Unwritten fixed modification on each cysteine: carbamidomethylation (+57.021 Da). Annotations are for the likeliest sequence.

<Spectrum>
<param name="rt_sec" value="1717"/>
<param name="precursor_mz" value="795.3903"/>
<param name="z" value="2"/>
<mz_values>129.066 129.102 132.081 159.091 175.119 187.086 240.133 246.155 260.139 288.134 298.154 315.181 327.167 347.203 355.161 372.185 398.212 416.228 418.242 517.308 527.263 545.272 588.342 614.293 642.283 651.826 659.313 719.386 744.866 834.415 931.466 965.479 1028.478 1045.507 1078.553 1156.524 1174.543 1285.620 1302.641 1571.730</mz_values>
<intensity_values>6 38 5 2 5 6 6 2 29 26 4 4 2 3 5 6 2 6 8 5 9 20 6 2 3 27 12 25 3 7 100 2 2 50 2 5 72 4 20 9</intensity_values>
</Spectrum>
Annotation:
931.47: y9+
1174.54: y11+
1045.51: y10+
260.14: a2+
651.83: y12++
288.13: b2+
719.39: y7+
1302.64: y12+
545.27: b4+
659.31: b5+
527.26: b4-H2O+
418.24: y4+
834.42: y8+
588.34: y6+
372.19: KEN internal
416.23: b3+
517.31: y5+
175.12: y1+
315.18: WK internal
1285.62: y12-NH3+
744.87: y13++
347.20: y3+
642.28: b5-NH3+
159.09: imm W
1028.48: y10-NH3+
246.16: y2+
Match: TWKENPDMAVATAR
Match probability: 99%
Modifications: none; Taxon: Sordaria macrospora; Neutral mass: 1588.766 Da; Residues whose order the peaks leave open: none

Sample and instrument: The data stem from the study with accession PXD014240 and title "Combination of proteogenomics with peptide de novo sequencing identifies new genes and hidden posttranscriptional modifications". Organism: Sordaria macrospora. Sample details: strain: R19027 (wild type); genotype: wild type; genome: PRJNA391581; material: mycelium; time: 7 days; medium: BMM liquid medium; method: trypsin digestion, pH 8. Enzyme used for proteolysis: trypsin.